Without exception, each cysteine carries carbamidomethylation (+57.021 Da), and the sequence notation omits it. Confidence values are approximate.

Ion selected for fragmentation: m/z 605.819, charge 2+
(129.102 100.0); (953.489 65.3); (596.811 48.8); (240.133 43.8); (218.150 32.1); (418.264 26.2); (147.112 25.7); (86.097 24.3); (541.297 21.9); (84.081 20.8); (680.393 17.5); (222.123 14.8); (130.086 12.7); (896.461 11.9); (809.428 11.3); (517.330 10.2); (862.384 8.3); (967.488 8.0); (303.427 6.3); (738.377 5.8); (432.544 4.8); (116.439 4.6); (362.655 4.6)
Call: EKGSEYVSIAK (confidence 99%)
Modifications: none
Elemental formula: C53H87N13O19
Monoisotopic mass: 1209.6241 Da
Intensity explained: 91%
Bonds covered: 9 of 10
Observed mass: 1209.623 Da
Explained peaks: 147.11 is y1, 218.15 is y2, 418.26 is y4, 517.33 is y5, 680.39 is y6, 809.43 is y7, 896.46 is y8, 953.49 is y9, 541.30 is y10^2, 129.10 is y1-H2O, 130.09 is y1-NH3, 240.13 is b2-H2O, 862.38 is b8-H2O, 596.81 is parent-H2O^2, 84.08 is immonium K-NH3, 86.10 is immonium L/I

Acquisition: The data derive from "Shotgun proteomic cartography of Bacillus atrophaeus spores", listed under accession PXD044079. Species: Bacillus atrophaeus ATCC 9372. Sample conditions: strain: ATCC 9372; material: spores; extract: SDS-PAGE single band, trypsin digest. Cleaved with trypsin. The spectra were recorded on Q Exactive HF.